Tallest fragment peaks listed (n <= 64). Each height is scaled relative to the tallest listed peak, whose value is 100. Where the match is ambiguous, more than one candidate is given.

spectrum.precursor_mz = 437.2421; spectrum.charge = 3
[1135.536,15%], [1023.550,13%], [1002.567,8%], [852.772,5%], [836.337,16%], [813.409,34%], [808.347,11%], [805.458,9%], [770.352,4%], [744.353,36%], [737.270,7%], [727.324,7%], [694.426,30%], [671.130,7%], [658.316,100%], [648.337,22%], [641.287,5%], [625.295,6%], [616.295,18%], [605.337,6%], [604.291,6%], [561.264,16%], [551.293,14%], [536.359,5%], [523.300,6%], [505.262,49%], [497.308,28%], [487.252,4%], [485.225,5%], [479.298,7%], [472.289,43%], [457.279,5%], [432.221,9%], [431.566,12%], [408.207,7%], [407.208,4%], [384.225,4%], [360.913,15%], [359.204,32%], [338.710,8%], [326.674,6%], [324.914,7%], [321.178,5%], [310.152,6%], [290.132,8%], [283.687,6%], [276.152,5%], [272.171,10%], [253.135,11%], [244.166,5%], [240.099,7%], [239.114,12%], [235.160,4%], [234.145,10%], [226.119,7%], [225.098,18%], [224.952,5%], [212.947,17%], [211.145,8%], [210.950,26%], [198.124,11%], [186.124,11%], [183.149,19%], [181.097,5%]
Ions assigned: y2+ at 234.145 | y5++ at 253.135 | y3+ at 321.178 | b4+ at 384.225 | y8++ at 407.208 | y4+ at 408.207 | parent-NH3+++ at 431.566 | b5-H2O+ at 479.298 | y5-H2O+ at 487.252 | b5+ at 497.308 | y5+ at 505.262 | y6-NH3+ at 616.295 | b8+ at 805.458 | y8+ at 813.409 | y10+ at 1023.550
Best hit: TGKPLPT(-18.01)QPSSSK
Posterior probability: 0.90
Formula: C57H96N16O19 | Cleavages seen: 7 of 12 | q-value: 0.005 | Protein: Vacuolar protein sorting-associated protein 1 (VPS1, P21576) | Order not shown by the fragments: T1-K3, P6-Q8, S12-K13

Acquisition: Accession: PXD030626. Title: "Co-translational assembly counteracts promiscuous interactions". The sample was sourced from Saccharomyces cerevisiae. Sample conditions: material: affinity pull-down eluate. Enzyme: trypsin. Acquisition instrument: Orbitrap Fusion Lumos. Fragment m/z values are singly charged equivalents where a charge could be assigned, and as recorded otherwise.